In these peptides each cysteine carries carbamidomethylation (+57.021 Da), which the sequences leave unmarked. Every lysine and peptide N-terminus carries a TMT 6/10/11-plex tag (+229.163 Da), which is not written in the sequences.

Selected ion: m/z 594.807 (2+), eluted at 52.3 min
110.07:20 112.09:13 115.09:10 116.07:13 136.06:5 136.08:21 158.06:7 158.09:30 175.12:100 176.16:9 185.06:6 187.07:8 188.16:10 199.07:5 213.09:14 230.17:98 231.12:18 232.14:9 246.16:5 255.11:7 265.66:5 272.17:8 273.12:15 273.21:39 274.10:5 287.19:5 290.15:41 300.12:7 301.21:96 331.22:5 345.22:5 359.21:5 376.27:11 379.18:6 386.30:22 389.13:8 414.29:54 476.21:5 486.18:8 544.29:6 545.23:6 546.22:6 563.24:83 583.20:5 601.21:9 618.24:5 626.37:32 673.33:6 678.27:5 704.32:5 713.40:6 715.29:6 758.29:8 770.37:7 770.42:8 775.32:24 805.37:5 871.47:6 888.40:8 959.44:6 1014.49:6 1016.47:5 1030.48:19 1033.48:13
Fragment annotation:
175.12 y1
230.17 tag ion
301.21 b1
563.24 y5
414.29 b2
290.15 y2
273.21 a1
626.37 b4
158.09 y1-NH3
775.32 y7
386.30 a2
273.12 y2-NH3
213.09 internal PD
112.09 imm. R-NH3
601.21 internal PDSGED
187.07 internal GE
758.29 y7-NH3
770.42 b6
486.18 internal PDSGE
888.40 y8
389.13 internal DSGE
300.12 internal PDS
545.23 y5-H2O
713.40 b5
1014.49 b8
546.22 y5-NH3
678.27 y6
274.10 internal SGE
476.21 y4
What it could be:
1. ALPDSGEDR | 99%
Chemical formula: C46[13C]4H82N13[15N]O19
Monoisotopic mass: 1187.5985 Da
Share of listed intensity explained: 73%
Precursor neutral mass: 1187.599 Da
Stretches of unproven order: none

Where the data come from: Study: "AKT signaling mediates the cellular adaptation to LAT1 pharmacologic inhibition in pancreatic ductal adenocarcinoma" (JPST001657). Species sampled: Homo sapiens. Sample details: strain: MIA PaCa-2; material: cells. Proteins were subjected to digestion with trypsin. Instrument for these spectra: Q Exactive.